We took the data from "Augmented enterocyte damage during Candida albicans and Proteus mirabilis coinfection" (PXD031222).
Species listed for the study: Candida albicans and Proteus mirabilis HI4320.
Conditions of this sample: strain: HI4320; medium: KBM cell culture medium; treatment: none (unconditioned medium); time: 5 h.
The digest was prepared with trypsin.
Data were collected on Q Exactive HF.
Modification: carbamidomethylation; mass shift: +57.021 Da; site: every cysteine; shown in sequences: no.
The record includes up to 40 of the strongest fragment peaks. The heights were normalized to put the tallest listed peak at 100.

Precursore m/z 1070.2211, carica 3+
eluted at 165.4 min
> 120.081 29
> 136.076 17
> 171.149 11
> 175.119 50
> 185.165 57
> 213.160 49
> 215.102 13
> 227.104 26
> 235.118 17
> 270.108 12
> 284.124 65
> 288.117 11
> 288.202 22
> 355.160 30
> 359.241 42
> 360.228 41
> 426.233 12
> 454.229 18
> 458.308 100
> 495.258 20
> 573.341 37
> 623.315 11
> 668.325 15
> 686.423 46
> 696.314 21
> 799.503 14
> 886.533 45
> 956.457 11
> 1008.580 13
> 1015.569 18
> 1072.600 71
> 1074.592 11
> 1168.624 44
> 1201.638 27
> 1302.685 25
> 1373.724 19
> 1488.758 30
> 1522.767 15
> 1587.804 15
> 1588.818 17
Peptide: IVFLPHSTLCPEGAVVDATEGESILDVALR
Confidence: 99%
Runners-up: -
Modified residues: only the fixed ones
Explained intensity: 91%
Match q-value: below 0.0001
Species: Proteus mirabilis
Observed mass: 3207.641 Da
Stretches of unproven order: I1-V2, L4-L9, P11-A14
Identified fragments:
120.081	immonium F
175.119	y1
185.165	a2
213.160	b2
215.102	int. VD
227.104	int. PE
235.118	int. PH
270.108	int. DAT-18
284.124	int. PEG
288.117	int. DAT
288.202	y2
355.160	int. PEGA
359.241	y3
360.228	b3
454.229	int. PEGAV
458.308	y4
573.341	y5
686.423	y6
696.314	int. PHSTLC
799.503	y7
886.533	y8
1008.580	b9
1015.569	y9
1072.600	y10
1168.624	b10
1201.638	y11
1302.685	y12
1373.724	y13
1488.758	y14
1522.767	b14
1587.804	y15
1588.818	y15 M+1